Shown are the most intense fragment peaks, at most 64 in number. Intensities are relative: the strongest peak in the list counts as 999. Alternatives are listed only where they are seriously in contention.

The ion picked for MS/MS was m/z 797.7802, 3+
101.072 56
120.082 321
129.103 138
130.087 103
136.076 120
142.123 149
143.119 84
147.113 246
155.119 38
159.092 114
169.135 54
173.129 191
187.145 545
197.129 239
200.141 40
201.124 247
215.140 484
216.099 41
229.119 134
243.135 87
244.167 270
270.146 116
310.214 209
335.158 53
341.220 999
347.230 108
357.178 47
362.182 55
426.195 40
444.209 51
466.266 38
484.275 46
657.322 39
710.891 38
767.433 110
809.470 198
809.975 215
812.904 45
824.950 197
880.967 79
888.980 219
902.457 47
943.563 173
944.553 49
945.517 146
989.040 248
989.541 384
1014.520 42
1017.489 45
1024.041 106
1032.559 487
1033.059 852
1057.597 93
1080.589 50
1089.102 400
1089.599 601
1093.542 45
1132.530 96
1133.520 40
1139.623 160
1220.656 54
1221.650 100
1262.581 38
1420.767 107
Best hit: ITISSLQDLSIYNPERTITVK
Confidence: secure, 99%
Other possibilities: none
Modifications: none
Chemical formula: C106H179N27O35
Calculated mass: 2390.3057 Da
Precursor error: +5.5 ppm
Explained intensity: 68%
Cleavages seen: 14 of 20
From protein: Insulin-like growth factor 2 mRNA-binding protein 2 (IGF2BP2, Q9Y6M1)
Position in protein: 308-328
Species: Homo sapiens
Observed mass: 2390.319 Da
Peak identities: [(147.113, "y1"), (347.230, "y3"), (943.563, "y8"), (1057.597, "y9"), (1220.656, "y10"), (1420.767, "y12"), (710.891, "y12^2+"), (767.433, "y13^2+"), (824.950, "y14^2+"), (888.980, "y15^2+"), (945.517, "y16^2+"), (989.040, "y17^2+"), (1032.559, "y18^2+"), (1089.102, "y19^2+"), (1139.623, "y20^2+"), (215.140, "b2"), (129.103, "y1-18"), (130.087, "y1-17"), (1024.041, "y18-17^2+"), (1080.589, "y19-17^2+"), (197.129, "b2-18"), (310.214, "b3-18"), (484.275, "b5-18"), (1014.520, "b18-17^2+"), (187.145, "a2"), (173.129, "internal IS-28"), (201.124, "internal IS"), (229.119, "internal DL"), (357.178, "internal LQD"), (444.209, "internal SLQD"), (101.072, "immonium Q"), (136.076, "immonium Y"), (989.541, "y17^2+ 13C"), (1033.059, "y18^2+ 13C"), (1089.599, "y19^2+ 13C")]

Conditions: Organism of origin: Homo sapiens. Sample conditions: method: Q Exactive, LC-MS/MS. The proteins had been digested by trypsin. Fragmentation was carried out by HCD.